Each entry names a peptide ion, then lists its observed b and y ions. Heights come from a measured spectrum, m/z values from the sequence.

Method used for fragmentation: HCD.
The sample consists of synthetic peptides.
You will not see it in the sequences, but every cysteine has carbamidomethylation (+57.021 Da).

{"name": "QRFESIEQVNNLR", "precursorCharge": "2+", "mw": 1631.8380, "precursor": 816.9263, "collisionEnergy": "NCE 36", "masses": [175.119, 285.167, 288.203, 402.246, 445.722, 509.751, 516.289, 561.278, 615.357, 648.310, 743.416, 752.897, 761.394, 872.458, 890.437, 985.543, 1018.495, 1072.575, 1117.564, 1201.617, 1345.650, 1348.686, 1458.734], "heights": [1000, 391, 172, 119, 114, 173, 242, 289, 257, 239, 688, 124, 219, 658, 441, 372, 443, 803, 182, 425, 215, 862, 177], "annotation": ["y(1)", "b(2)", "y(2)", "y(3)", "b(7)^2", "b(8)^2", "y(4)", "b(4)", "y(5)", "b(5)", "y(6)", "y(12)^2", "b(6)", "y(7)", "b(7)", "y(8)", "b(8)", "y(9)", "b(9)", "y(10)", "b(11)", "y(11)", "b(12)"]}

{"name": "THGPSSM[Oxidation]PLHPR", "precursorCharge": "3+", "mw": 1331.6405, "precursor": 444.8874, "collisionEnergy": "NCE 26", "masses": [175.119, 205.119, 239.114, 272.172, 296.135, 310.187, 357.647, 383.705, 409.231, 480.220, 519.263, 522.315, 531.245, 547.774, 567.252, 616.304, 619.367, 714.288, 853.435, 940.467], "heights": [63, 61, 793, 377, 130, 290, 67, 28, 485, 52, 248, 76, 69, 1000, 175, 34, 874, 204, 24, 38], "annotation": ["y(1)", "y(3)^2", "b(2)", "y(2)", "b(3)", "y(5)^2", "b(7)^2", "y(6)^2", "y(3)", "b(5)", "y(9)^2", "y(4)", "b(10)^2", "y(10)^2", "b(6)", "y(11)^2", "y(5)", "b(7)", "y(7)", "y(8)"]}

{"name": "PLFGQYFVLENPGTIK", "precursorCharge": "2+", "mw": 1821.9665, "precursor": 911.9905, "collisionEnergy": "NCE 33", "masses": [147.113, 211.144, 260.197, 358.213, 361.245, 415.234, 418.266, 515.319, 543.293, 629.362, 706.356, 758.404, 853.424, 871.488, 952.493, 970.557, 1065.577, 1117.625, 1194.619, 1280.688, 1308.662, 1408.747, 1465.769, 1612.837], "heights": [93, 906, 117, 226, 66, 137, 47, 1000, 218, 372, 186, 220, 108, 376, 125, 258, 48, 344, 44, 240, 38, 31, 141, 116], "annotation": ["y(1)", "b(2)", "y(2)", "b(3)", "y(3)", "b(4)", "y(4)", "y(5)", "b(5)", "y(6)", "b(6)", "y(7)", "b(7)", "y(8)", "b(8)", "y(9)", "b(9)", "y(10)", "b(10)", "y(11)", "b(11)", "y(12)", "y(13)", "y(14)"]}